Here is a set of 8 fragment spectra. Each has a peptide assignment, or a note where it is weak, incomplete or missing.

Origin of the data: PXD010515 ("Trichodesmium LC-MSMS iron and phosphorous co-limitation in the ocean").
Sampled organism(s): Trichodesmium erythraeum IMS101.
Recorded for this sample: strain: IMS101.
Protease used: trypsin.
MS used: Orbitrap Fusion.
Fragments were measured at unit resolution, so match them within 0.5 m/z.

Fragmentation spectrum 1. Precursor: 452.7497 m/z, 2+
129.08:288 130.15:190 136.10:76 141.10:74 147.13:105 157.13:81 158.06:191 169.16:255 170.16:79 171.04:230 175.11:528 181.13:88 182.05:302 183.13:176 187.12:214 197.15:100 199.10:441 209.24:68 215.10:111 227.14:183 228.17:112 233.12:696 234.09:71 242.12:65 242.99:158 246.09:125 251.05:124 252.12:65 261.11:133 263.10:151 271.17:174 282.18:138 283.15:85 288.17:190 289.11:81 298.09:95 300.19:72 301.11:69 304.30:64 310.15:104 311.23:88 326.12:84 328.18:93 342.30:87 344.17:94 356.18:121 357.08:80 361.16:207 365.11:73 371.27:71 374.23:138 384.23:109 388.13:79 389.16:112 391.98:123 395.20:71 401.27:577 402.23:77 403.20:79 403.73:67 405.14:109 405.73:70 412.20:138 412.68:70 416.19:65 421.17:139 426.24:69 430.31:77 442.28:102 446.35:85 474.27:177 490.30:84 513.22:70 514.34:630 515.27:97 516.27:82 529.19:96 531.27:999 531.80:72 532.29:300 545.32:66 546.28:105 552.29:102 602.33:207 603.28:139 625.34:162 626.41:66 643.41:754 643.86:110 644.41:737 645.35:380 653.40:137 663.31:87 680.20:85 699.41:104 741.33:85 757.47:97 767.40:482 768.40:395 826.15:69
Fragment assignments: 175.11 = y1+; 304.30 = y2+; 361.16 = y3+; 474.27 = y4+; 531.27 = y5+; 644.41 = y6+; 757.47 = y7+; 261.11 = b2+; 374.23 = b3+; 157.13 = y1-H2O+; 158.06 = y1-NH3+; 344.17 = y3-NH3+; 513.22 = y5-H2O+; 356.18 = b3-H2O+; 233.12 = a2+; 403.20 = a4+; 645.35 = y6+ 13C
Sequence: M[Oxidation]LIGLGER
How sure: firm, 99%

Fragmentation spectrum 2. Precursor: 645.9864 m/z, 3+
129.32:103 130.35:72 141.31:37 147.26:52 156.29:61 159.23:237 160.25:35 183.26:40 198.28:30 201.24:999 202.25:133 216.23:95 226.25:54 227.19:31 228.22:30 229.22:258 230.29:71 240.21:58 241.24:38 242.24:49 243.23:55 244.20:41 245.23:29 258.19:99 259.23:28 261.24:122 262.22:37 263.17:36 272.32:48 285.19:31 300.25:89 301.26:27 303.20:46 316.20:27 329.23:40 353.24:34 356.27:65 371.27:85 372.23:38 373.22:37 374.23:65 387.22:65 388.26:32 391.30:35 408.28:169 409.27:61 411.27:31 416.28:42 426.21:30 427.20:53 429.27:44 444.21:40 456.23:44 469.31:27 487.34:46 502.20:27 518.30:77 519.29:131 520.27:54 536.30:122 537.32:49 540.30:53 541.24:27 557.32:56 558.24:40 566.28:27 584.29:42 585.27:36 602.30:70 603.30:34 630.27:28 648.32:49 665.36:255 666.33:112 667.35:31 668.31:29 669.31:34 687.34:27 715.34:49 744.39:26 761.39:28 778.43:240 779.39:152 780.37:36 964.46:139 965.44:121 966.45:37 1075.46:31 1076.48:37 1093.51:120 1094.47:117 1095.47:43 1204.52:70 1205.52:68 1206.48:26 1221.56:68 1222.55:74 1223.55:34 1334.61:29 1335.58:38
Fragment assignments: 147.26 = y1+; 261.24 = y2+; 408.28 = y3+; 536.30 = y4+; 665.36 = y5+; 778.43 = y6+; 964.46 = y7+; 1093.51 = y8+; 1221.56 = y9+; 1334.61 = y10+; 229.22 = b2+; 300.25 = b3+; 387.22 = b4+; 602.30 = b6+; 715.34 = b7+; 518.30 = y4-H2O+; 519.29 = y4-NH3+; 648.32 = y5-NH3+; 761.39 = y6-NH3+; 456.23 = b5-H2O+; 584.29 = b6-H2O+; 201.24 = a2+; 159.23 = Imm-W; 409.27 = y3+ 13C; 520.27 = y4-NH3+ 13C; 537.32 = y4+ 13C; 603.30 = b6+ 13C; 666.33 = y5+ 13C; 779.39 = y6+ 13C
Sequence: DIASSQIQEWLEQFNK
How sure: firm, 99%

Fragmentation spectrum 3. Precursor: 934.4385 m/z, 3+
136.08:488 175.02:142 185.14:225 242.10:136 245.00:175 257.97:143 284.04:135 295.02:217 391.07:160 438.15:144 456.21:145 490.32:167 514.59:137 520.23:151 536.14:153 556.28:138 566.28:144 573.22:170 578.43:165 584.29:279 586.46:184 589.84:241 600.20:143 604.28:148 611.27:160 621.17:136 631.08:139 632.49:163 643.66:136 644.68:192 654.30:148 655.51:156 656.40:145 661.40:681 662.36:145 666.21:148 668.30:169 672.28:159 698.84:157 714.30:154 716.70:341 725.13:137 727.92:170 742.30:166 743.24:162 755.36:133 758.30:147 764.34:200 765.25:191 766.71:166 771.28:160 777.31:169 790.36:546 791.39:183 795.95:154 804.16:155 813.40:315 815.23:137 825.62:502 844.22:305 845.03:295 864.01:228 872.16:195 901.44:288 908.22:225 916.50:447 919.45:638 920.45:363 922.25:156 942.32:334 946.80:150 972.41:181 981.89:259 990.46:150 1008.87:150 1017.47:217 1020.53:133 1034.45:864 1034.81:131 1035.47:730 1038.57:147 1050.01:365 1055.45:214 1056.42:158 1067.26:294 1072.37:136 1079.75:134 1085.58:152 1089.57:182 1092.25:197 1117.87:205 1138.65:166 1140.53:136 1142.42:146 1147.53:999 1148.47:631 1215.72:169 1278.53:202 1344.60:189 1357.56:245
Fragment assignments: 175.02 = y1+; 604.28 = y5+; 661.40 = y6+; 790.36 = y7+; 919.45 = y8+; 1034.45 = y9+; 1147.53 = y10+; 1278.53 = y11+; 185.14 = b2+; 242.10 = b3+; 584.29 = b6+; 813.40 = b8+; 1055.45 = b10+; 901.44 = y8-H2O+; 1017.47 = y9-NH3+; 1050.01 = y18-H2O++; 566.28 = b6-H2O+; 668.30 = b7-NH3+; 556.28 = a6+; 942.32 = b17++ or b9+; 136.08 = Imm-Y; 662.36 = y6+ 13C; 791.39 = y7+ 13C; 920.45 = y8+ 13C; 1056.42 = b10+ 13C; 1148.47 = y10+ 13C
Sequence: ALGQDVTQEITGM[Oxidation]YMIDEEGQITSR
How sure: fair, 70%
Runners-up: ALGQDVTQEITGMYM[Oxidation]IDEEGQITSR (speculative, 30%)
The peaks do not settle the modification site.

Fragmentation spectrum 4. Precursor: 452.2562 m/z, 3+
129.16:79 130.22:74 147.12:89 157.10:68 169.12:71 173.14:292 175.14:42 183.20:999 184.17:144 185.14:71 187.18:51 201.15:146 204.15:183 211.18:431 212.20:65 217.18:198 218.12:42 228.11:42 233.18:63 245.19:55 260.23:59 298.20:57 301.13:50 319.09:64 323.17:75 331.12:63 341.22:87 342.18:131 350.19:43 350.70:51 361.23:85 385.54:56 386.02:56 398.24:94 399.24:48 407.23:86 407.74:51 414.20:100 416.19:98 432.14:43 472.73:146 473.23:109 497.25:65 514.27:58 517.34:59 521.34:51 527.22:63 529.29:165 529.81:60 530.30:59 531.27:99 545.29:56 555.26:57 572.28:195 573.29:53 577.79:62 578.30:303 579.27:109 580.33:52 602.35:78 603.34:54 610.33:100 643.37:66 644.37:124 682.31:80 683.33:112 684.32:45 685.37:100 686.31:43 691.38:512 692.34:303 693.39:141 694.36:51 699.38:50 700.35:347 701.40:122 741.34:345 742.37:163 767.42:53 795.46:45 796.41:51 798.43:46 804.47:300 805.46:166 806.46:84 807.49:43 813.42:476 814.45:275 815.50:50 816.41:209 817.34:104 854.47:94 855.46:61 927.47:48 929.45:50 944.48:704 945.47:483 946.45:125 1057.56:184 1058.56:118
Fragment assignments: 147.12 = y1+; 204.15 = y2+; 416.19 = y4+; 572.28 = y5+; 700.35 = y6+; 350.70 = y6++; 813.42 = y7+; 407.23 = y7++; 944.48 = y8+; 472.73 = y8++; 1057.56 = y9+; 529.29 = y9++; 578.30 = y10++; 201.15 = b2+; 298.20 = b3+; 301.13 = y3-H2O+; 555.26 = y5-NH3+; 682.31 = y6-H2O+; 683.33 = y6-NH3+; 795.46 = y7-H2O+; 173.14 = a2+; 398.24 = y7-H2O++ or y4-H2O+; 573.29 = y5+ 13C; 684.32 = y6-NH3+ 13C; 701.40 = y6+ 13C; 814.45 = y7+ 13C; 945.47 = y8+ 13C; 1058.56 = y9+ 13C
Sequence: ISPIMIQRPDGK
How sure: firm, 99%

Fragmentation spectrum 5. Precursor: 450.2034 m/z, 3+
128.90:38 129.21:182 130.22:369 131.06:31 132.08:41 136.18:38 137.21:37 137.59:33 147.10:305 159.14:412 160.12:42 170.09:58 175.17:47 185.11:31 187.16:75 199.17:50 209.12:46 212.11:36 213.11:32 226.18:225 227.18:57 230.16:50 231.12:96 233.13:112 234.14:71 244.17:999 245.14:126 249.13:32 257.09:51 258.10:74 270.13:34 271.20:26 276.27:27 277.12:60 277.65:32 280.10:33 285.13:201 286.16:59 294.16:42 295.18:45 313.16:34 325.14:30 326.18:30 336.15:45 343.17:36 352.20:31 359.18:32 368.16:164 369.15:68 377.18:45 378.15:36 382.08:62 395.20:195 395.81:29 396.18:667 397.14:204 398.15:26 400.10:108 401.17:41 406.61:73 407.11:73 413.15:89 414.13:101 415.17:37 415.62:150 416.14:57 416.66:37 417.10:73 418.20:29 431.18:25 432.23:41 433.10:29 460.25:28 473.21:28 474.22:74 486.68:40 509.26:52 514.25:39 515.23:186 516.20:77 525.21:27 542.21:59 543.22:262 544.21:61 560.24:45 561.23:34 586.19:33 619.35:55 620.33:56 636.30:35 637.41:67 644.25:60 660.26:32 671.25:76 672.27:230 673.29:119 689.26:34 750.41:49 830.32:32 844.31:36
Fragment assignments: 147.10 = y1+; 244.17 = y2+; 359.18 = y3+; 474.22 = y4+; 660.26 = y5+; 413.15 = b3+; 560.24 = b4+; 689.26 = b5+; 129.21 = y1-H2O+; 226.18 = y2-H2O+; 396.18 = b3-NH3+; 543.22 = b4-NH3+; 672.27 = b5-NH3+; 395.20 = y6++ or b3-H2O+; 159.14 = Imm-W; 397.14 = b3-NH3+ 13C; 544.21 = b4-NH3+ 13C; 673.29 = b5-NH3+ 13C
Sequence: QFHFEWDDPK
How sure: firm, 99%

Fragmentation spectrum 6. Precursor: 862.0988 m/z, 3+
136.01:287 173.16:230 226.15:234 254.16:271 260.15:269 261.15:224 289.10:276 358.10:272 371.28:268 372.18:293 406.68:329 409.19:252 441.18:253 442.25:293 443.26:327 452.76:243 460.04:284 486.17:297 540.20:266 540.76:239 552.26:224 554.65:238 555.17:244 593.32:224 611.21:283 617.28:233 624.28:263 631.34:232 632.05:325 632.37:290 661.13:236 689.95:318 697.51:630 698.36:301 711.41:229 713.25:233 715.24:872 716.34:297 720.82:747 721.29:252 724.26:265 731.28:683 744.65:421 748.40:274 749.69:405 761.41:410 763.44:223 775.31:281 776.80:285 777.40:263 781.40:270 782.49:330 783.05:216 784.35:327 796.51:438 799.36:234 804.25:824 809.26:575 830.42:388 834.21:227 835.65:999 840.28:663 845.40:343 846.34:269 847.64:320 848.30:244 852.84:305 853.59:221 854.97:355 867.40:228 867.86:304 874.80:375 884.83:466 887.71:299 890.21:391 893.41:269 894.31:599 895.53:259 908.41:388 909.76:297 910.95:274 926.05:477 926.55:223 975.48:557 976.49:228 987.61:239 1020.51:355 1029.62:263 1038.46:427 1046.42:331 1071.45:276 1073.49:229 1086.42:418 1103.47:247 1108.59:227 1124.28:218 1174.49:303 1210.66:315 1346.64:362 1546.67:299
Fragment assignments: 632.37 = y6+; 761.41 = y7+; 975.48 = y9+; 1103.47 = y10+; 552.26 = y10++; 1174.49 = y11+; 1346.64 = y13+; 1546.67 = y15+; 830.42 = y16++; 624.28 = y18+++; 715.24 = b6+; 358.10 = b6++; 406.68 = b7++; 1038.46 = b9+; 442.25 = y4-H2O+; 721.29 = y14-H2O++; 926.55 = y18-H2O++; 908.41 = b8-NH3+; 1020.51 = b9-H2O+; 1108.59 = b10-NH3+; 796.51 = b15-H2O++; 1210.66 = b23-H2O++ or a11+; 716.34 = b6+ 13C; 976.49 = y9+ 13C
Sequence: NDDKNQPLLSIGDAQITEGDQGKK
How sure: good, 90%

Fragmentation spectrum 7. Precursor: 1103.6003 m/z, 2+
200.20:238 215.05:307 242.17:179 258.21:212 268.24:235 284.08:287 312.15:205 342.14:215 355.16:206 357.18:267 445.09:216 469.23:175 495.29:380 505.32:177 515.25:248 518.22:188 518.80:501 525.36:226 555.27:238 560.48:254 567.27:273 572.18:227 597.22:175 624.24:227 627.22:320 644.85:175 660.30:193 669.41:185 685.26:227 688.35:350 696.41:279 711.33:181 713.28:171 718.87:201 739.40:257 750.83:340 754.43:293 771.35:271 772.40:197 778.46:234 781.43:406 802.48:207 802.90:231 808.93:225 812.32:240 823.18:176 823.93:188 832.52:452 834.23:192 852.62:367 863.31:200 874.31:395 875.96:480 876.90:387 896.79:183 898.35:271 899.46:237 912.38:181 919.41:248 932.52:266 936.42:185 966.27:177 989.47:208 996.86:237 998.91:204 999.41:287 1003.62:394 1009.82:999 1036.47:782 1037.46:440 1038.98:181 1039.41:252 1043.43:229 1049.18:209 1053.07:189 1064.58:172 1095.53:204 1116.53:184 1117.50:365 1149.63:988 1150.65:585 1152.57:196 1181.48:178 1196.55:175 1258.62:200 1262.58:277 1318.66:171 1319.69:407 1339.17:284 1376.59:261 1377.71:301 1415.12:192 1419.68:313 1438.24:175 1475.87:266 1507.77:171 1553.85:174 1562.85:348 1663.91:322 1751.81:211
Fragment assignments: 771.35 = y7+; 1036.47 = y9+; 1149.63 = y10+; 1262.58 = y11+; 1376.59 = y12+; 1475.87 = y13+; 1562.85 = y14+; 1663.91 = y15+; 832.52 = y15++; 242.17 = b2+; 754.43 = y7-NH3+; 525.36 = b5-H2O+; 627.22 = b6-NH3+; 713.28 = b7-H2O+; 812.32 = b8-H2O+; 1039.41 = b10-H2O+; 1152.57 = b11-H2O+; 515.25 = a5+; 802.48 = a8+; 1037.46 = y9+ 13C; 1150.65 = y10+ 13C
Sequence: LQETATSVNLIHQNALQAVR
How sure: firm, 99%

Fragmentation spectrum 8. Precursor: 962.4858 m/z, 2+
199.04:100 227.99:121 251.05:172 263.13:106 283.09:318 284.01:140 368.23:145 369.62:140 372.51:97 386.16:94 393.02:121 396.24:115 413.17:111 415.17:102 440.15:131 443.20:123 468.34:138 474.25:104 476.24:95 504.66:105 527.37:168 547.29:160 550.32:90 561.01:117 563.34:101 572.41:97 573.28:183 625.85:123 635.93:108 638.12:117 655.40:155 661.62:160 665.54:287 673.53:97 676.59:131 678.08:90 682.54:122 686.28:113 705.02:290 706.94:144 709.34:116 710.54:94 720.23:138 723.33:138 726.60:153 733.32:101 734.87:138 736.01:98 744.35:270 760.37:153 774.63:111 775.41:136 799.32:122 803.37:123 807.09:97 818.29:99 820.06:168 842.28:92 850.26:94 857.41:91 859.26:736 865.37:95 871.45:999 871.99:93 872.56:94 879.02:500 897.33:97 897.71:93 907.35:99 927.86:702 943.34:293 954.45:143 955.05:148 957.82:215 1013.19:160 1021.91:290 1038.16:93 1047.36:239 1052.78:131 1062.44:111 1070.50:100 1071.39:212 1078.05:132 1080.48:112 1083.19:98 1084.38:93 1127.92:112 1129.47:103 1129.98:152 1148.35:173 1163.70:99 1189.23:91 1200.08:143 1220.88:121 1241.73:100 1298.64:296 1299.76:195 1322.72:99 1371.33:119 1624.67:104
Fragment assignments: 673.53 = y6+; 1241.73 = y10+; 1298.64 = y11+; 283.09 = b3+; 396.24 = b4+; 527.37 = b5+; 368.23 = a4+; 655.40 = a7+ or y6-H2O+; 1299.76 = y11+ 13C
Sequence: GPQIMVGYYQNPEATKK
How sure: good, 90%